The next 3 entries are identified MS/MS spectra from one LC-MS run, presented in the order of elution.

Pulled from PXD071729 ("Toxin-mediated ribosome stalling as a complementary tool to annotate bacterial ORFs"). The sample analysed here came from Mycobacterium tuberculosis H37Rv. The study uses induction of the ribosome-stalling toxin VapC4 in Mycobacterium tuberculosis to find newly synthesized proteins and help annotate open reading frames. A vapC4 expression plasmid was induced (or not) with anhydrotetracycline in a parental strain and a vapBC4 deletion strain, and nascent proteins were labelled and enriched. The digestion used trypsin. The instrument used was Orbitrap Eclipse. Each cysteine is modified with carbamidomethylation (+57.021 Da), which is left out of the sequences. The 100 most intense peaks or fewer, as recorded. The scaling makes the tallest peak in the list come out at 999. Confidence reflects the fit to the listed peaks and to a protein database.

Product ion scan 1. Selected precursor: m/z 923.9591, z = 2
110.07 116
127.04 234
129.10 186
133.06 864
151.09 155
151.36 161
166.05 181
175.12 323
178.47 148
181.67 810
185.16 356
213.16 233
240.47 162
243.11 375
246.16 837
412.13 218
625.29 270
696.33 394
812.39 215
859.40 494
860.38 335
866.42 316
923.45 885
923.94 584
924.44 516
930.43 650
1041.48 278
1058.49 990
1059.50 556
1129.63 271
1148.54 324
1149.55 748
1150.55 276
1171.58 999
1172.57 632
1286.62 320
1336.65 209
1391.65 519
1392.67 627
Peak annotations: 175.12 [y1], 246.16 [y2], 625.29 [y5], 696.33 [y6], 859.40 [y7], 930.43 [y8], 1058.49 [y9], 1171.58 [y10], 1391.65 [y12], 213.16 [b2], 1041.48 [y9-NH3], 185.16 [a2], 243.11 [internal NQ], 1059.50 [y9+i]
Shortlist:
#1 LVNQGYIQAYAYTDAR selected as M+1 (fairly high)
PTMs: none; Calculated mass: 1844.9057 Da; Explained intensity: 43%; Taxon: Mycobacterium tuberculosis; Order taken from the database: L1-V2, N3-Q4, G5-Y6, Y12-D14

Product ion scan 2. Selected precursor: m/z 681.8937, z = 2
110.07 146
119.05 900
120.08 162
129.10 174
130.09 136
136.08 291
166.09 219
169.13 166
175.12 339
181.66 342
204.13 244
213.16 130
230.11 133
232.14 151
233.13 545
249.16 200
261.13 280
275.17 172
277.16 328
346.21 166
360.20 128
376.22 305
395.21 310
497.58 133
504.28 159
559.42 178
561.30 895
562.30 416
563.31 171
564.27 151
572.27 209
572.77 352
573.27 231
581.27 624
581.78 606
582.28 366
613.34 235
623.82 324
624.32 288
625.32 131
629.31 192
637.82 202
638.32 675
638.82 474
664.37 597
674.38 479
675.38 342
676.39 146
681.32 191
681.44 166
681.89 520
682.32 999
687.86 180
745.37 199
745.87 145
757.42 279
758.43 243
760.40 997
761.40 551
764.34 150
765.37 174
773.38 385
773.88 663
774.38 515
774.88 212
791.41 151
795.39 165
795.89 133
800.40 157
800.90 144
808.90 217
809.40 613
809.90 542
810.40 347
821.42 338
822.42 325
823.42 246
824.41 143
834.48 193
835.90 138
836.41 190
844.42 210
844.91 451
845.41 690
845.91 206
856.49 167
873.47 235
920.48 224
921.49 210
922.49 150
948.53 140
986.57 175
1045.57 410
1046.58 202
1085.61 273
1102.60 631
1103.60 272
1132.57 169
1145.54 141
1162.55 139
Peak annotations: 175.12 [y1], 232.14 [y2], 760.40 [y7], 873.47 [y8], 986.57 [y9], 277.16 [b2], 376.22 [b3], 249.16 [a2], 136.08 [immonium Y], 761.40 [y7+i]
Shortlist:
#1 IYVLLPQTTTGR selected as M+1 (fairly high)
PTMs: none; Calculated mass: 1360.7715 Da; Explained intensity: 12%; Taxon: Mycobacterium tuberculosis; Order taken from the database: I1-Y2, P6-T10

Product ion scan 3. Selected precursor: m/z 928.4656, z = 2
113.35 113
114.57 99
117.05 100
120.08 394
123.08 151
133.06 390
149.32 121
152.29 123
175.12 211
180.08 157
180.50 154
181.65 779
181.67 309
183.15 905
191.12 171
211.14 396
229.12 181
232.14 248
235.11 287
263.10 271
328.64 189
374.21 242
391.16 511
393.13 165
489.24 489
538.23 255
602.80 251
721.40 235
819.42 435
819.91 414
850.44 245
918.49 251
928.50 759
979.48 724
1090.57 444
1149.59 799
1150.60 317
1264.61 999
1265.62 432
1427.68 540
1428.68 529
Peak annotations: 175.12 [y1], 232.14 [y2], 721.40 [y6], 850.44 [y7], 979.48 [y8], 1149.59 [y10], 1264.61 [y11], 1427.68 [y12], 819.42 [y14²⁺], 191.12 [a2], 183.15 [internal PL-CO], 211.14 [internal PL], 374.21 [internal PLY], 489.24 [internal PLYD], 120.08 [immonium F], 819.91 [y14²⁺+i], 1150.60 [y10+i], 1265.62 [y11+i], 1428.68 [y12+i]
Shortlist:
#1 AFPLYDGLEEW[Trp->Kynurenin]SLVGR (fairly high)
PTMs: oxidation to kynurenine on W11; Calculated mass: 1854.9152 Da; Explained intensity: 59%; Taxon: Mycobacterium tuberculosis; Order taken from the database: A1-F2, P3-L4, G7-L8, W11-V14